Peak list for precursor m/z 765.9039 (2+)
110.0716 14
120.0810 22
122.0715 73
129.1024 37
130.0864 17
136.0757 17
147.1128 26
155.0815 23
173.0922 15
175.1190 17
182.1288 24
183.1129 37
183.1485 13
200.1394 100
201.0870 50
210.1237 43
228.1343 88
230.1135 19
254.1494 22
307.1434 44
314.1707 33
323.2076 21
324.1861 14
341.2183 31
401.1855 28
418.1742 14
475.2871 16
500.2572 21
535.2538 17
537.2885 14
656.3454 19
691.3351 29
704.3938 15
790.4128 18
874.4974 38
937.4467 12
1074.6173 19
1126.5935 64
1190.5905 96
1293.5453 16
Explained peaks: {"147.1128": "y1 +K", "307.1434": "y2 +C(+57.02)", "535.2538": "y4 +VE", "790.4128": "y7 +VGV", "937.4467": "y8 +M(+15.99)", "1190.5905": "y11 +PGV", "228.1343": "b2 +QV", "341.2183": "b3 +L", "129.1024": "y1-H2O", "130.0864": "y1-NH3", "418.1742": "y3-H2O", "1126.5935": "y11-CH4SO", "210.1237": "b2-H2O", "323.2076": "b3-H2O", "200.1394": "a2", "155.0815": "int(PG)", "254.1494": "int(PGV)", "401.1855": "int(PGVM(+15.99))", "500.2572": "int(PGVM(+15.99)V)"}
Putative peptide: QVLPGVM(+15.99)VGVVEC(+57.02)K
Confidence in the match: 99%
Modifications: oxidation on M7 and carbamidomethylation on C13
Error: -0.9 ppm
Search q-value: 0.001
Order not shown by the fragments: Q1-V2, P4-V6, V8-V10, V11-E12

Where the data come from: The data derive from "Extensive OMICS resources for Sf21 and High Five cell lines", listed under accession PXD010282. Species in the dataset: Spodoptera frugiperda and Trichoplusia ni. Conditions of this sample: strain: Sf21; material: cells; extract: tryptic peptides, high pH reversed-phase prefractionated; method: MaxQuant Andromeda peak list, HCD FTMS. Digested with trypsin. Note that fragments of known charge are reported as if singly charged.